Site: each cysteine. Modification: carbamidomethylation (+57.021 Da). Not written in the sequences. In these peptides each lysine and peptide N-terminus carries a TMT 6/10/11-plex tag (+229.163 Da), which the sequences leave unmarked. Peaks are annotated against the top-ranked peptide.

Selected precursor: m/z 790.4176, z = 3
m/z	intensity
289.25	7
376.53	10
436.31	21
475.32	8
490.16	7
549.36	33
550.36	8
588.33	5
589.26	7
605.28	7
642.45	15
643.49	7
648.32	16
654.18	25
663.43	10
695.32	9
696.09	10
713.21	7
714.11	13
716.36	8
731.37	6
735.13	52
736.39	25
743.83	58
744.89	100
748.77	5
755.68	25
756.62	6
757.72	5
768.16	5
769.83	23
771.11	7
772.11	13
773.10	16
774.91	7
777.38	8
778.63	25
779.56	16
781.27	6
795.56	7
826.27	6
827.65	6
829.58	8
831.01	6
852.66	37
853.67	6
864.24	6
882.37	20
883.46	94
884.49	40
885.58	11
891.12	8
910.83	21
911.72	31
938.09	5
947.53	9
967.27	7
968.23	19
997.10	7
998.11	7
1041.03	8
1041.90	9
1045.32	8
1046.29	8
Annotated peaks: 289.25 [y2] | 436.31 [y3] | 549.36 [y4] | 550.36 [y4 isotope] | 642.45 [b4] | 643.49 [b4 isotope] | 648.32 [y5] | 654.18 [b10-H2O^2+] | 695.32 [y11^2+] | 743.83 [y12^2+] | 744.89 [b11^2+] | 755.68 [b5] | 756.62 [b5 isotope] | 795.56 [y6] | 852.66 [b13-H2O^2+] | 882.37 [y7] | 883.46 [b6] | 884.49 [b6 isotope] | 910.83 [b14^2+] | 1045.32 [y8]
Top candidate: LIADLQPNTEYSFVLM[+15.9949]NR
Confidence: 99%
Modifications: oxidation on M16; Chemical formula: C103[13C]4H170N25[15N]O32S; Bond coverage: 11 of 17; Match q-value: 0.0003; Organism: Homo sapiens; Stretches of unproven order: L1-D4, N8-E10, N17-R18

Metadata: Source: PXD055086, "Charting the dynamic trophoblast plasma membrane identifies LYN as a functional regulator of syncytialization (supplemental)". The sample originates from Homo sapiens. Conditions of this sample: extract: streptavidin enrichment of proximity-biotinylated plasma membrane proteins. Digestion: trypsin. Instrument: Orbitrap Fusion Lumos, CID. Low-resolution MS/MS; allow 0.5 m/z on fragment masses.